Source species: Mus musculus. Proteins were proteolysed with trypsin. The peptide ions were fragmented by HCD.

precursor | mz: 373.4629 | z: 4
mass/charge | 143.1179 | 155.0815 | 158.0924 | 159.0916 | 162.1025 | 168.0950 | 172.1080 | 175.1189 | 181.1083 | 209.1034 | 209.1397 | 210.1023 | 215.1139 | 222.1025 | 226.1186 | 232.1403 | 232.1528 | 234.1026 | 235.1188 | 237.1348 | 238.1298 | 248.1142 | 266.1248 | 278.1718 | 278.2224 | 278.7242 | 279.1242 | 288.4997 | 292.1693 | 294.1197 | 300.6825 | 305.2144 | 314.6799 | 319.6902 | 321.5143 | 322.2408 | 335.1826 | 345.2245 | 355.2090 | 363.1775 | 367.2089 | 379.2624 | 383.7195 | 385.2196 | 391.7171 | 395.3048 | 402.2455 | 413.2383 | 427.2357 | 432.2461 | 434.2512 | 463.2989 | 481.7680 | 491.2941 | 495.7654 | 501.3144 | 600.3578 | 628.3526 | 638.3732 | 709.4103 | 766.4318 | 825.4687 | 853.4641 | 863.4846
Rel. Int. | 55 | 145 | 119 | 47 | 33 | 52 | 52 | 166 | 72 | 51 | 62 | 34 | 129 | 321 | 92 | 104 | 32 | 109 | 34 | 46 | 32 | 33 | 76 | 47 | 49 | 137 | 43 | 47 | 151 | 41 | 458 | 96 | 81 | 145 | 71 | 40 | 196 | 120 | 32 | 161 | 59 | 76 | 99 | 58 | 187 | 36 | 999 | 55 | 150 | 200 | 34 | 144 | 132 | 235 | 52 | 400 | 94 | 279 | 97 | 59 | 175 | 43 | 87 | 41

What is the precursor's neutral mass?
Computed: 1489.822 Da. Method: (m/z − 1.00728) × 4.

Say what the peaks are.
y1 +R 175.1189
y2 +G 232.1403
y3 +L 345.2245
y4 +G 402.2455
y5 +V 501.3144
y6 +H 638.3732
y6++ 319.6902
y7 +A 709.4103
y7++ 355.2090
y8 +G 766.4318
y8++ 383.7195
y9 +P 863.4846
y9++ 432.2461
y9+++ 288.4997
b1 +[TMTpro]-W 491.2941
b2 +H 628.3526
b2++ 314.6799
b4++ +PG 391.7171
b5 +A 853.4641
b5++ 427.2357
b6++ +H 495.7654
y1-NH3 158.0924
y2-NH3 215.1139
y4-NH3 385.2196
a1 463.2989
a2 600.3578
a5 825.4687
internal PG 155.0815
internal AH-CO 181.1083
internal AH 209.1034
internal HV-CO 209.1397
internal PGA 226.1186
internal HP 235.1188
internal HV 237.1348
internal GAH 266.1248
internal HPGA 363.1775
Imm-W 159.0916
cleaved tag 305.2144

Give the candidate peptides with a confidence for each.
[TMTpro]-WHPGAHVGLGR [confident, 99%]

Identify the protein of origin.
Large ribosomal subunit protein bL27m (Mrpl27, Q99N92), residues 75 to 85.